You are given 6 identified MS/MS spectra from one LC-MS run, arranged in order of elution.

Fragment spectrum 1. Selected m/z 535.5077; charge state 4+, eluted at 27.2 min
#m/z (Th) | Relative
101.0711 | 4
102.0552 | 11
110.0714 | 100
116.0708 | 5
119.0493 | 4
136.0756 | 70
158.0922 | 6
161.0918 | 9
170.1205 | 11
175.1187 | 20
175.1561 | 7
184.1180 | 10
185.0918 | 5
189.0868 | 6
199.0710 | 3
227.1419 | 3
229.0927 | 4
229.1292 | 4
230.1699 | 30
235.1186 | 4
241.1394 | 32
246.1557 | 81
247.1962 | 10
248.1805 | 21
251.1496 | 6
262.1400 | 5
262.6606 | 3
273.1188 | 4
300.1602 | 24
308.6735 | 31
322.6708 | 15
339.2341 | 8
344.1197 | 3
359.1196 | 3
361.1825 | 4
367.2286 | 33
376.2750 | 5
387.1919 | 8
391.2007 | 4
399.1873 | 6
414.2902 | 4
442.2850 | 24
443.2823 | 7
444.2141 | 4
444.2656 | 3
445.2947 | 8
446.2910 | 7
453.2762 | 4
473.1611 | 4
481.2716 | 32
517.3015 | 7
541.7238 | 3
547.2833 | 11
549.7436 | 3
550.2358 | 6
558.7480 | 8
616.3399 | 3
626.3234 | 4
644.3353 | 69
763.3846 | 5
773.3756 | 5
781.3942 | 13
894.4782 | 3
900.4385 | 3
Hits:
1. [TMT6plex]-HNYENNDELHPSVDAR - very high, 99%
Modified residues: a TMT 6/10/11-plex tag on the N-terminus
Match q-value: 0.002
Residues the ladder does not order: N6-D7, H10-P11, S12-V13
Identified fragments:
| m/z | ion |
|---|---|
| 175.1187 | y1 |
| 246.1557 | y2 |
| 361.1825 | y3 |
| 547.2833 | y5 |
| 781.3942 | y7 |
| 391.2007 | y7++ |
| 894.4782 | y8 |
| 367.2286 | b1 |
| 184.1180 | b1++ |
| 481.2716 | b2 |
| 241.1394 | b2++ |
| 644.3353 | b3 |
| 322.6708 | b3++ |
| 773.3756 | b4 |
| 387.1919 | b4++ |
| 444.2141 | b5++ |
| 558.7480 | b7++ |
| 158.0922 | y1-NH3 |
| 229.1292 | y2-NH3 |
| 763.3846 | y7-H2O |
| 626.3234 | b3-H2O |
| 549.7436 | b7-H2O++ |
| 550.2358 | b7-NH3++ |
| 339.2341 | a1 |
| 453.2762 | a2 |
| 616.3399 | a3 |
| 185.0918 | internal PS |
| 229.0927 | internal NN |
| 235.1186 | internal HP |
| 251.1496 | internal LH |
| 344.1197 | internal NND |
| 359.1196 | internal NDE |
| 399.1873 | internal PSVD |
| 473.1611 | internal ENND |
| 102.0552 | immonium E |
| 110.0714 | immonium H |
| 136.0756 | immonium Y |
| 230.1699 | cleaved tag |

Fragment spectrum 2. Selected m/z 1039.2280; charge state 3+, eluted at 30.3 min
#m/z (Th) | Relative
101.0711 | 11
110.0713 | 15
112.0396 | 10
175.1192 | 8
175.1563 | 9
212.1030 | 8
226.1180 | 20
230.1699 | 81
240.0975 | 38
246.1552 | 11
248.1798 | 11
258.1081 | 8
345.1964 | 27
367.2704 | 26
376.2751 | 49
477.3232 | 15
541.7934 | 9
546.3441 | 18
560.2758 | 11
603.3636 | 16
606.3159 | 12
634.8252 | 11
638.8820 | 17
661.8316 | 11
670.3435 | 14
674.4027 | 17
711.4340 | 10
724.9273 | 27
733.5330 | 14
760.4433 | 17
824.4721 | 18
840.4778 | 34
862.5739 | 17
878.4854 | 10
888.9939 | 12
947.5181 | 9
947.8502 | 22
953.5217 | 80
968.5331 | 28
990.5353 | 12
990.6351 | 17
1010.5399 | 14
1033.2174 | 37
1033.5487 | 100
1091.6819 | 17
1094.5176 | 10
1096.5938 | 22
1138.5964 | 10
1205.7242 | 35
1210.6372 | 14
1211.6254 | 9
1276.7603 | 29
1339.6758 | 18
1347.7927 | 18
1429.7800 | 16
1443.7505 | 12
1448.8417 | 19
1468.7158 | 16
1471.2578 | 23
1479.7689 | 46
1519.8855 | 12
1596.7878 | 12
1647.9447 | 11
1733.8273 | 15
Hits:
1. [Acetyl]-SQPQK[TMT6plex]QQNEEGAATAANTQEK[TMT6plex]K[TMT6plex] - very high, 99%
Modified residues: acetylation on the N-terminus, a TMT 6/10/11-plex tag on K5, a TMT 6/10/11-plex tag on K21 and a TMT 6/10/11-plex tag on K22
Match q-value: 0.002
Residues the ladder does not order: S1-Q2, P3-K5, G11-A12
Identified fragments:
| m/z | ion |
|---|---|
| 376.2751 | y1 |
| 733.5330 | y2 |
| 367.2704 | y2++ |
| 862.5739 | y3 |
| 990.6351 | y4 |
| 1091.6819 | y5 |
| 546.3441 | y5++ |
| 1205.7242 | y6 |
| 603.3636 | y6++ |
| 1276.7603 | y7 |
| 638.8820 | y7++ |
| 1347.7927 | y8 |
| 674.4027 | y8++ |
| 1448.8417 | y9 |
| 724.9273 | y9++ |
| 1519.8855 | y10 |
| 760.4433 | y10++ |
| 1647.9447 | y12 |
| 824.4721 | y12++ |
| 888.9939 | y13++ |
| 953.5217 | y14++ |
| 1010.5399 | y15++ |
| 1138.5964 | y17++ |
| 1429.7800 | y20++ |
| 258.1081 | b2 |
| 840.4778 | b5 |
| 968.5331 | b6 |
| 1096.5938 | b7 |
| 1210.6372 | b8 |
| 1339.6758 | b9 |
| 670.3435 | b9++ |
| 1468.7158 | b10 |
| 1596.7878 | b12 |
| 240.0975 | b2-H2O |
| 661.8316 | b9-NH3++ |
| 1033.2174 | parent-H2O+++ |
| 1033.5487 | parent-NH3+++ |
| 226.1180 | internal QP |
| 711.4340 | internal QPQK[TMT6plex] |
| 101.0711 | immonium Q |
| 230.1699 | cleaved tag |

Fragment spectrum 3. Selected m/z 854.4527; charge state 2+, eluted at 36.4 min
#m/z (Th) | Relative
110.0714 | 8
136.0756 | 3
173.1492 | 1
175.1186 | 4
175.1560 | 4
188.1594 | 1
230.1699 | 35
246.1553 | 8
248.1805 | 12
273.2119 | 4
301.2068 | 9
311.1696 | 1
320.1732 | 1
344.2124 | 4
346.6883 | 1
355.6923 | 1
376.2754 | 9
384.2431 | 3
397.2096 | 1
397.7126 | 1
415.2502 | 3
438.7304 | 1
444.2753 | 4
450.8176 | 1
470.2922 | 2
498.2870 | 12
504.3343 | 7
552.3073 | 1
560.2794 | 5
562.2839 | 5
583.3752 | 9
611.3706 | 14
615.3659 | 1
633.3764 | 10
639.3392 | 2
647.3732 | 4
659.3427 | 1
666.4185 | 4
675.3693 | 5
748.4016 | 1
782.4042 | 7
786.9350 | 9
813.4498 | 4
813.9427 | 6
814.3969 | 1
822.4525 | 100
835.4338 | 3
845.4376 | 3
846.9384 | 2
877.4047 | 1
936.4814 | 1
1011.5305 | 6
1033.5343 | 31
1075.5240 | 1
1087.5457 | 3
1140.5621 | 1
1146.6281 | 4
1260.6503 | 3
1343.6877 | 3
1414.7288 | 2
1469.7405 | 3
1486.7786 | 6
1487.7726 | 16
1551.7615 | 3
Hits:
1. [TMT6plex]-AM[Oxidation]NLPTSDEQK[TMT6plex] - very high, 99%
Modified residues: a TMT 6/10/11-plex tag on the N-terminus, oxidation on M2 and a TMT 6/10/11-plex tag on K11
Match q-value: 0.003
Residues the ladder does not order: none
Identified fragments:
| m/z | ion |
|---|---|
| 376.2754 | y1 |
| 504.3343 | y2 |
| 633.3764 | y3 |
| 748.4016 | y4 |
| 835.4338 | y5 |
| 936.4814 | y6 |
| 1033.5343 | y7 |
| 1146.6281 | y8 |
| 1260.6503 | y9 |
| 301.2068 | b1 |
| 562.2839 | b3 |
| 675.3693 | b4 |
| 1075.5240 | b8 |
| 615.3659 | y3-H2O |
| 384.2431 | b2-CH4SO |
| 498.2870 | b3-CH4SO |
| 611.3706 | b4-CH4SO |
| 1011.5305 | b8-CH4SO |
| 273.2119 | a1 |
| 647.3732 | a4 |
| 822.4525 | parent-CH4SO++ |
| 230.1699 | cleaved tag |

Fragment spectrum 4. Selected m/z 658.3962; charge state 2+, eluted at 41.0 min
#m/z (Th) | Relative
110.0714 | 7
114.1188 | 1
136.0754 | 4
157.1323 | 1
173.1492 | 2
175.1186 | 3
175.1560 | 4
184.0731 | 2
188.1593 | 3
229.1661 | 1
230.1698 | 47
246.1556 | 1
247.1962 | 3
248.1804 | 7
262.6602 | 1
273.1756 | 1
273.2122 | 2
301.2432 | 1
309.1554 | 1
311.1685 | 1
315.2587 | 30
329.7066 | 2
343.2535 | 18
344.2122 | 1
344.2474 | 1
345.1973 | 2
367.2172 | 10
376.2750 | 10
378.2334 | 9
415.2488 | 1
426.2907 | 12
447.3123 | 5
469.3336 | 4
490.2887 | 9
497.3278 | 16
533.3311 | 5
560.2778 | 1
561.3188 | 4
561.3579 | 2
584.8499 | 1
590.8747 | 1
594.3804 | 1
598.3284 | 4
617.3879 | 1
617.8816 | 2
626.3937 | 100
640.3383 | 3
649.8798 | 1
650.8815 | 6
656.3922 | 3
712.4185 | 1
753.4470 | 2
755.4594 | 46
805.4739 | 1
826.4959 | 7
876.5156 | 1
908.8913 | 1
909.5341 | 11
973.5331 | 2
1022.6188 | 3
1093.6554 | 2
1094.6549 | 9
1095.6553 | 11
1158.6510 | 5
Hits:
1. [TMT6plex]-IM[Oxidation]APPNAK[TMT6plex] - very high, 99%
Modified residues: a TMT 6/10/11-plex tag on the N-terminus, oxidation on M2 and a TMT 6/10/11-plex tag on K8
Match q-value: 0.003
Residues the ladder does not order: none
Identified fragments:
| m/z | ion |
|---|---|
| 376.2750 | y1 |
| 447.3123 | y2 |
| 561.3579 | y3 |
| 329.7066 | y4++ |
| 755.4594 | y5 |
| 378.2334 | y5++ |
| 826.4959 | y6 |
| 973.5331 | y7 |
| 343.2535 | b1 |
| 490.2887 | b2 |
| 909.5341 | y7-CH4SO |
| 426.2907 | b2-CH4SO |
| 497.3278 | b3-CH4SO |
| 594.3804 | b4-CH4SO |
| 805.4739 | b6-CH4SO |
| 876.5156 | b7-CH4SO |
| 315.2587 | a1 |
| 533.3311 | a3 |
| 626.3937 | parent-CH4SO++ |
| 649.8798 | parent-NH3++ |
| 309.1554 | internal PPN |
| 230.1698 | cleaved tag |

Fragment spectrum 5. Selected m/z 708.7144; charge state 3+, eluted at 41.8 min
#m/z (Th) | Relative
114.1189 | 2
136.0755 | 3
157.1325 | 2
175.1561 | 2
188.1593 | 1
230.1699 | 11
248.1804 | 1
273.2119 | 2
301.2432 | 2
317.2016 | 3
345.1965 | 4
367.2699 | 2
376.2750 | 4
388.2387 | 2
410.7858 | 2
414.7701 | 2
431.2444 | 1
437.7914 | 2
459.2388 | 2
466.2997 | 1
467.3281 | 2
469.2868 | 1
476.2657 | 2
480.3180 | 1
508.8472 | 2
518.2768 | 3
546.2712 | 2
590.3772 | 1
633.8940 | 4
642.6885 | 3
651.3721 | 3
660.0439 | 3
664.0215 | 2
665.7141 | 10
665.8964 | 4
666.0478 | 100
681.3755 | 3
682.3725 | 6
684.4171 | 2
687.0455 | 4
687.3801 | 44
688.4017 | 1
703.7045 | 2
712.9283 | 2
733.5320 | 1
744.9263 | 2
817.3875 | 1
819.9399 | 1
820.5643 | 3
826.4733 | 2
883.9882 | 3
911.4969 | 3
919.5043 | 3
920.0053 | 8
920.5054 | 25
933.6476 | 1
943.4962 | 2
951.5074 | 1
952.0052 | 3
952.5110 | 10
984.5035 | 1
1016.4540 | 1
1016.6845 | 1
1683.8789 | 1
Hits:
1. [TMT6plex]-DNSM[Oxidation]TSYM[Oxidation]LSK[TMT6plex]K[TMT6plex] - high, 90%
Modified residues: a TMT 6/10/11-plex tag on the N-terminus, oxidation on M4, oxidation on M8, a TMT 6/10/11-plex tag on K11 and a TMT 6/10/11-plex tag on K12
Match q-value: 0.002
Residues the ladder does not order: M4-T5, S6-M8
Identified fragments:
| m/z | ion |
|---|---|
| 376.2750 | y1 |
| 733.5320 | y2 |
| 367.2699 | y2++ |
| 820.5643 | y3 |
| 410.7858 | y3++ |
| 933.6476 | y4 |
| 467.3281 | y4++ |
| 665.8964 | y7++ |
| 345.1965 | b1 |
| 459.2388 | b2 |
| 546.2712 | b3 |
| 1016.6845 | y5-CH4SO |
| 633.8940 | y7-CH4SO++ |
| 817.3875 | b6-CH4SO |
| 317.2016 | a1 |
| 431.2444 | a2 |
| 518.2768 | a3 |
| 687.3801 | parent-CH4SO+++ |
| 136.0755 | immonium Y |
| 230.1699 | cleaved tag |

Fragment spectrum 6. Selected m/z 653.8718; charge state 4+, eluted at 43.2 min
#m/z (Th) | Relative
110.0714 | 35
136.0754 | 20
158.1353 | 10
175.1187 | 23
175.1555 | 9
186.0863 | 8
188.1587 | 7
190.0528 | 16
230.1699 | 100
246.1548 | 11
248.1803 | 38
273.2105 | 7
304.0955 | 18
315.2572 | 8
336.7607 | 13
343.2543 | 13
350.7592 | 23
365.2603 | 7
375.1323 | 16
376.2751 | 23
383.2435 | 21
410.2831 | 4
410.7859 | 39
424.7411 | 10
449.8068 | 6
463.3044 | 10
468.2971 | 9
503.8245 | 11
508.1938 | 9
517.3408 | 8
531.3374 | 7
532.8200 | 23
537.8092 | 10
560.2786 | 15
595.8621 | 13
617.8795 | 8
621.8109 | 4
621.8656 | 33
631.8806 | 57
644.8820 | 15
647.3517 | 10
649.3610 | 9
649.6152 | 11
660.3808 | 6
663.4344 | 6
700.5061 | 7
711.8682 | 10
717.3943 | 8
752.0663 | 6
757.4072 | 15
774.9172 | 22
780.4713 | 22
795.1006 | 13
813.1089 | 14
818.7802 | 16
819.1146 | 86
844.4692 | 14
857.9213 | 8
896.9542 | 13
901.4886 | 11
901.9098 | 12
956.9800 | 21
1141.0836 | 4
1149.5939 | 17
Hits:
1. [TMT6plex]-IK[TMT6plex]PTYEENDEDK[TMT6plex]SK[TMT6plex] - very high, 99%
Modified residues: a TMT 6/10/11-plex tag on the N-terminus, a TMT 6/10/11-plex tag on K2, a TMT 6/10/11-plex tag on K12 and a TMT 6/10/11-plex tag on K14
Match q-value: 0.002
Residues the ladder does not order: P3-T4
Identified fragments:
| m/z | ion |
|---|---|
| 376.2751 | y1 |
| 463.3044 | y2 |
| 410.7859 | y3++ |
| 468.2971 | y4++ |
| 532.8200 | y5++ |
| 647.3517 | y7++ |
| 711.8682 | y8++ |
| 857.9213 | y10++ |
| 956.9800 | y12++ |
| 757.4072 | y13+++ |
| 343.2543 | b1 |
| 700.5061 | b2 |
| 350.7592 | b2++ |
| 449.8068 | b4++ |
| 531.3374 | b5++ |
| 595.8621 | b6++ |
| 660.3808 | b7++ |
| 717.3943 | b8++ |
| 774.9172 | b9++ |
| 896.9542 | b11++ |
| 315.2572 | a1 |
| 649.3610 | parent-H2O++++ |
| 649.6152 | parent-NH3++++ |
| 136.0754 | immonium Y |
| 230.1699 | cleaved tag |

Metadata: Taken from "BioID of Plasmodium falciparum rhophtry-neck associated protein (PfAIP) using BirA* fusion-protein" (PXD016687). Organism of origin: Plasmodium falciparum. Sample conditions: material: schizont-infected erythrocytes; genotype: PfAIP-2xFKBP-GFP with mCherry-FRB-BirA* ligase; extract: streptavidin enrichment of biotinylated proteins; method: TMT labelling, nanoLC-MS/MS Q Exactive Plus, positive DDA; mixed samples: rapalog-treated and untreated. Proteolytic enzyme: trypsin.